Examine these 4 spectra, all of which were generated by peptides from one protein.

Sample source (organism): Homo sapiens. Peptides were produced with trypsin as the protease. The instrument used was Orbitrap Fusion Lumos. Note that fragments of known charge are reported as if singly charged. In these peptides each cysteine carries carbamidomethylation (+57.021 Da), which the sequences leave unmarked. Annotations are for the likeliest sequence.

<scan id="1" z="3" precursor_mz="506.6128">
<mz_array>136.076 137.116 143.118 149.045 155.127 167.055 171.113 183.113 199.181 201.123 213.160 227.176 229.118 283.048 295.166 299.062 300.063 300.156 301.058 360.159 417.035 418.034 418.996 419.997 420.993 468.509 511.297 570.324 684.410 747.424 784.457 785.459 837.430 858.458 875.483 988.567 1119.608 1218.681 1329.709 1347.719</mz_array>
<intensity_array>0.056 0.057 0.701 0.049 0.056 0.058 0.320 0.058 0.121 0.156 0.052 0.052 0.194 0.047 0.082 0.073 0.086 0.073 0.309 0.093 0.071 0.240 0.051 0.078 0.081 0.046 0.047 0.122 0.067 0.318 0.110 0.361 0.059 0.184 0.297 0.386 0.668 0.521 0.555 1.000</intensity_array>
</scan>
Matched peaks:
y1+ 155.13
y4+ 511.30
y6+ 747.42
y7+ 875.48
y8+ 988.57
y9+ 1119.61
y10+ 1218.68
y11+ 1347.72
b2+ 171.11
b3+ 300.16
y1-H2O+ 137.12
y7-NH3+ 858.46
y11-H2O+ 1329.71
a2+ 143.12
internal-VE-CO 201.12
internal-VE 229.12
internal-EVM 360.16
Candidate sequences:
  AVEVMIQHVENLK[Label:13C(6)15N(2)] 99%

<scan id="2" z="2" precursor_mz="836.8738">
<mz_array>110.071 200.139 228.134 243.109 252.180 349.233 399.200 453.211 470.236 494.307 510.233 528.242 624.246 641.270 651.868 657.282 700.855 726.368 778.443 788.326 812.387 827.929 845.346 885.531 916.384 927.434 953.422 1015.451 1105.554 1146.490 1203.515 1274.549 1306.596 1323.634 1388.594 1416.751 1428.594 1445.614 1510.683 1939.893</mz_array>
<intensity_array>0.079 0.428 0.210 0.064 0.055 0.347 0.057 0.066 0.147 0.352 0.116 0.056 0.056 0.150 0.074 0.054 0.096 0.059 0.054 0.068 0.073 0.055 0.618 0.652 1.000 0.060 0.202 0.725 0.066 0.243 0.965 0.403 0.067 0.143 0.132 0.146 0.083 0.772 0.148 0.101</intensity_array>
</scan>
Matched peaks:
y4+ 528.24
y5+ 657.28
y6+ 788.33
y7+ 845.35
y8+ 916.38
y9+ 1015.45
y10+ 1146.49
y11+ 1203.52
y12+ 1274.55
y13+ 1388.59
y14+ 1445.61
b2+ 228.13
b4+ 399.20
b5+ 470.24
y14-NH3+ 1428.59
b5-NH3+ 453.21
b6-NH3+ 510.23
b7-NH3+ 641.27
a2+ 200.14
internal-GNA 243.11
Candidate sequences:
  NIGNAGMVAGMENNDR[Label:13C(6)15N(4)] 99%

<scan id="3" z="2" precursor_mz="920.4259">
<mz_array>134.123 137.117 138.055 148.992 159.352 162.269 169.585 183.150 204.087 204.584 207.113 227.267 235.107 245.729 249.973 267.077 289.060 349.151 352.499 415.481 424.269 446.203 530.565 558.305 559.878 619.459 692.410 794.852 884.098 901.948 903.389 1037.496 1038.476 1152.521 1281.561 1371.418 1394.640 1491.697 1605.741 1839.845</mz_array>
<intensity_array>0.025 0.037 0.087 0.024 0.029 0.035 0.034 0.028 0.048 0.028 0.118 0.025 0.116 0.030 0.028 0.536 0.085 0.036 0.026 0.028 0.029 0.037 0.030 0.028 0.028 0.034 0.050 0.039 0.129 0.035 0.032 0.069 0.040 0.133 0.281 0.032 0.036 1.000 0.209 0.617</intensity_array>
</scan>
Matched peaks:
y5+ 692.41
y8+ 1037.50
y9+ 1152.52
y10+ 1281.56
y11+ 1394.64
y12+ 1491.70
y13+ 1605.74
b2+ 235.11
b3+ 349.15
b4+ 446.20
y1-H2O+ 137.12
a2+ 207.11
p+ 1839.85
Candidate sequences:
  SFNPLEDDDDCQIK[Label:13C(6)15N(2)]K[Label:13C(6)15N(2)] 99%

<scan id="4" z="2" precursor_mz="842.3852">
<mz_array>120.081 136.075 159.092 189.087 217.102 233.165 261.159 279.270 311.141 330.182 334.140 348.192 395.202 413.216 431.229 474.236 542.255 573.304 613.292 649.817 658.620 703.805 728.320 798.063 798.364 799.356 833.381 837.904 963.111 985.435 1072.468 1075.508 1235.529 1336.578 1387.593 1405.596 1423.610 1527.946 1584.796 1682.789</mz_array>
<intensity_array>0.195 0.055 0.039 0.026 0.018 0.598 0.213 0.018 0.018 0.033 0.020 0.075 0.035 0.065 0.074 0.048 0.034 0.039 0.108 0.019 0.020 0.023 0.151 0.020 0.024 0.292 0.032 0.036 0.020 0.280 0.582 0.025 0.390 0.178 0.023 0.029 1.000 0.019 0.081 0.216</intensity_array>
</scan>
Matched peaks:
y3+ 413.22
y4+ 542.26
y5+ 613.29
y6+ 728.32
y7+ 799.36
y8+ 985.44
y9+ 1072.47
y10+ 1235.53
y11+ 1336.58
y12+ 1423.61
b2+ 261.16
b3+ 348.19
y3-H2O+ 395.20
y12-H2O+ 1405.60
b3-H2O+ 330.18
b4-H2O+ 431.23
a2+ 233.17
p-H2O++ 833.38
internal-ST 189.09
immonium F 120.08
immonium Y 136.08
immonium W 159.09
Candidate sequences:
  FISTYSWADAEEEK[Label:13C(6)15N(2)] 99%

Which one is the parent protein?
Inositol 1,4,5-triphosphate receptor associated 2 (IRAG2, Q12912).

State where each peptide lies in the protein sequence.
AVEVMIQHVENLK (310-322), SFNPLEDDDDCQIKK (345-359), NIGNAGMVAGMENNDR (382-397), FISTYSWADAEEEK (422-435).

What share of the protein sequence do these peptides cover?
In residues: 58 of 555, or 10%.